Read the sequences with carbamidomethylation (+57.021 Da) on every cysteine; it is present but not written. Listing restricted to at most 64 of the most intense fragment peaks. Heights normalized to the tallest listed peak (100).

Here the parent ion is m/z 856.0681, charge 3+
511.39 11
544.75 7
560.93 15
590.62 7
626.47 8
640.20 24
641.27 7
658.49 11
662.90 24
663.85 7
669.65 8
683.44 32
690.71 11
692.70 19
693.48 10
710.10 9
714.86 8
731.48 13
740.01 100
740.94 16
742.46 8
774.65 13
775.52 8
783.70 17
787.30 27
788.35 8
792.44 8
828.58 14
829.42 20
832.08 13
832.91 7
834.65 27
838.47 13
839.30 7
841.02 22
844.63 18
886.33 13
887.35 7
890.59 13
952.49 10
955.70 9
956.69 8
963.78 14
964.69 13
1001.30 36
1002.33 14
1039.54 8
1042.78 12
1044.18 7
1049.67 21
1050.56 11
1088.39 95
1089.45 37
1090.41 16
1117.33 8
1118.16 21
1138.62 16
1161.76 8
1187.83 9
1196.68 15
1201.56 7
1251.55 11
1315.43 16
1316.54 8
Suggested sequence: AIVHAANM[+15.9949]GASVINISDVMCM[+31.9898]SAR, 60% / AIVHAANM[+15.9949]GASVINISDVM[+31.9898]CMSAR, 30%
Taxon: Mycobacterium tuberculosis | Precursor neutral mass: 2565.182 Da
What each peak is (best match):
* 740.01 = b15 2+
* 1088.39 = y9
* 1089.45 = y9 M+1
* 1001.30 = y8
* 683.44 = b14 2+
* 787.30 = y6
* 841.02 = b17 2+
* 783.70 = b16 2+
* 1315.43 = y11
* 1138.62 = b12
* 560.93 = b12-H2O 2+
* 1196.68 = b23 2+
* 890.59 = b18 2+
* 886.33 = y7
* 832.08 = b17-H2O 2+
* 1251.55 = b13
* 658.49 = y11 2+
* 952.49 = b10
* 1316.54 = y11 M+1
* 626.47 = b13 2+
* 714.86 = y12 2+
* 1039.54 = b11
* 1117.33 = b21 2+
* 788.35 = y6 M+1
* 544.75 = y9 2+
* 1201.56 = y10
* 887.35 = y7 M+1

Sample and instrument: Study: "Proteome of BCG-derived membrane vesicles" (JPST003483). Species: Mycobacterium tuberculosis variant bovis BCG. Peptides were generated by digestion with trypsin. The mass spectrometer was LTQ Orbitrap Velos Pro. Fragments were measured at unit resolution, so match them within 0.5 m/z.